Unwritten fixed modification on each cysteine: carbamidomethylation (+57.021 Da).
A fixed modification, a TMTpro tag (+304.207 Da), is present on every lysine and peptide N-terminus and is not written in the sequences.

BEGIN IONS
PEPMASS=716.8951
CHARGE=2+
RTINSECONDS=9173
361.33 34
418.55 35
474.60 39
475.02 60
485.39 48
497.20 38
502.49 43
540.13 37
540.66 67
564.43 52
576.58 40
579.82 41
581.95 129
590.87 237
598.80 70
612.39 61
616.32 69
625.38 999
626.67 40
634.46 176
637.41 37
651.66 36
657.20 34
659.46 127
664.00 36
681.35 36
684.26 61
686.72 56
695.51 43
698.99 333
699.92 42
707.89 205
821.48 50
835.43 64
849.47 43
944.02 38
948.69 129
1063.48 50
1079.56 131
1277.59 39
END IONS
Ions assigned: 707.89 [parent-H2O 2+], 1079.56 [b7], 948.69 [b6], 835.43 [b5], 485.39 [y4]
Possible identities: {"GFVNILMTSF": "80%"}
Measured neutral mass: 1431.776 Da

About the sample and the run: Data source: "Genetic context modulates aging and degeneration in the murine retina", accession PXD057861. organism=Mus musculus. Proteomics part of a multi-omics study of retinal aging across nine genetically diverse mouse strains (C57BL/6J, 129S1/SvImJ, NZO/HlLtJ, WSB/EiJ, CAST/EiJ, PWK/PhJ, NOD/ShiLtJ, A/J, BALB/cJ) at 4, 12 and 18+ months in both sexes. Retinal samples were randomized into TMTpro 16-plex multiplexes with a pooled carrier channel, so each run mixes strains and ages. The sample was digested using trypsin. Acquisition details: instrument Orbitrap Eclipse, fragmentation CID. The fragment scans are low resolution (about ±0.5 m/z).